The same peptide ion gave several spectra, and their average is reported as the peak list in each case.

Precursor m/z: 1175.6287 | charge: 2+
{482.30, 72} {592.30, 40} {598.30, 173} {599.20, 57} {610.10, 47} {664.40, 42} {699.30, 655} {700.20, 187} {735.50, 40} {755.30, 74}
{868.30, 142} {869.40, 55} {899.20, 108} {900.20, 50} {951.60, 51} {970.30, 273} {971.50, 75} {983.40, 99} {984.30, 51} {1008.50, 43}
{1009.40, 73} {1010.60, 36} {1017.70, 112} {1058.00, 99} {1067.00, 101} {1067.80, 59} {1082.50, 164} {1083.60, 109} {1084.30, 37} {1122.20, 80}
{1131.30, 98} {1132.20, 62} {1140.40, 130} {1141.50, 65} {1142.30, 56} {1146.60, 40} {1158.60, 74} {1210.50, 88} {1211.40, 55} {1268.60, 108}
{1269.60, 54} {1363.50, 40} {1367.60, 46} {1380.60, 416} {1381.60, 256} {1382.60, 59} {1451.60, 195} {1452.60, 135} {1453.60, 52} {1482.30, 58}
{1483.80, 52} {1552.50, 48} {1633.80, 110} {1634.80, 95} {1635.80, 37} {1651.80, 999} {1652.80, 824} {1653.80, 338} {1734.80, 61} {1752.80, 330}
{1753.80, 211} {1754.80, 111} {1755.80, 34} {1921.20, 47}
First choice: DKPEDAVLDVQGIATVTPAIVQA
Confidence: firm, 99%
Explained intensity: 76%; Protein: Acid stress chaperone HdeA (hdeA, P0AES9); Residues: 64-86; Residues whose order the peaks leave open: D1-V7, G12-I13, T15-V16, P18-I20
Annotated peaks:
1651.80: b16
1652.80: b16 13C
699.30: y7
1380.60: b13
1752.80: b17
970.30: y10
1381.60: b13 13C
1753.80: b17 13C
1451.60: b14
700.20: y7 13C
598.30: y6
1082.50: b10
868.30: b8
1452.60: b14 13C
1140.40: y12
1017.70: b20++
1633.80: b16-H2O
1268.60: y13
1067.00: b21++
983.40: b9
1058.00: b21-H2O++
1131.30: b22++
1634.80: b16-H2O 13C
1210.50: b11
755.30: b7
1141.50: y12 13C
1734.80: b17-H2O
599.20: y6 13C
869.40: b8 13C
1211.40: b11 13C
1269.60: y13 13C
984.30: b9 13C
1367.60: y14
1363.50: b13-NH3

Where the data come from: In terms of species, the sample is from Escherichia coli. Precursors were fragmented using CID. MS2 resolution: low (0.5 m/z tolerance).